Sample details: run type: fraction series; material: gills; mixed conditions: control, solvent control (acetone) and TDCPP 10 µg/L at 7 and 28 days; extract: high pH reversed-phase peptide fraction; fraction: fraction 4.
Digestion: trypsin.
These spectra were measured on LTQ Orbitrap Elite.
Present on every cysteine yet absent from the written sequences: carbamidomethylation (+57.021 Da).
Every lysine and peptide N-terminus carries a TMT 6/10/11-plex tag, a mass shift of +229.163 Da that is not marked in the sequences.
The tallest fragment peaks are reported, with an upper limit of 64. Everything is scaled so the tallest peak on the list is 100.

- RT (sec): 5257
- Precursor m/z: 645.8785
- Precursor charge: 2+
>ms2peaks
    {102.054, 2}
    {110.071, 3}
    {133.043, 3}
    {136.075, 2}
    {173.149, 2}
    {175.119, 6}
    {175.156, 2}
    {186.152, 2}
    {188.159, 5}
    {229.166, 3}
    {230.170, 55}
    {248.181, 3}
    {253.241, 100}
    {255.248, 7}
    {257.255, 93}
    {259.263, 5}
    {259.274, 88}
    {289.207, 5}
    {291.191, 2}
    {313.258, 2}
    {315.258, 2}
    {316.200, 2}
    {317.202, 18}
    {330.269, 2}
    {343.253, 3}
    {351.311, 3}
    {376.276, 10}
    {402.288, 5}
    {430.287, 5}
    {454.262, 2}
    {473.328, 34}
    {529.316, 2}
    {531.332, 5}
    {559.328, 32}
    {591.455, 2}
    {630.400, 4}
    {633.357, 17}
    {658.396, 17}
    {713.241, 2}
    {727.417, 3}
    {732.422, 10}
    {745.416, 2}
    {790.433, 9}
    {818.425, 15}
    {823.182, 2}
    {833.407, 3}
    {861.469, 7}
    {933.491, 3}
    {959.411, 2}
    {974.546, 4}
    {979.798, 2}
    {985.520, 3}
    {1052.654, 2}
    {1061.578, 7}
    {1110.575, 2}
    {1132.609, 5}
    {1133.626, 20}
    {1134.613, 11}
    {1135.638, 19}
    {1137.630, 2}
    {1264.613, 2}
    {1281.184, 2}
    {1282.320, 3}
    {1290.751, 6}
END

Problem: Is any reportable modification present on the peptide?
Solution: No, there is none to report.

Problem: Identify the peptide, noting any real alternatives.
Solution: SIEVCPK [99%]

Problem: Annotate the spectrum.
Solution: 102.054 immonium E; 133.043 immonium C(cam); 230.170 intact tag; 289.207 a1; 317.202 b1; 376.276 y1; 402.288 a2; 430.287 b2; 473.328 y2; 531.332 a3; 559.328 b3; 630.400 a4; 633.357 y3; 658.396 b4; 732.422 y4; 790.433 a5; 818.425 b5; 861.469 y5; 974.546 y6; 1290.751 precursor

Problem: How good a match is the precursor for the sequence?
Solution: Compared with the calculated m/z (645.8782), the error amounts to +0.4 ppm.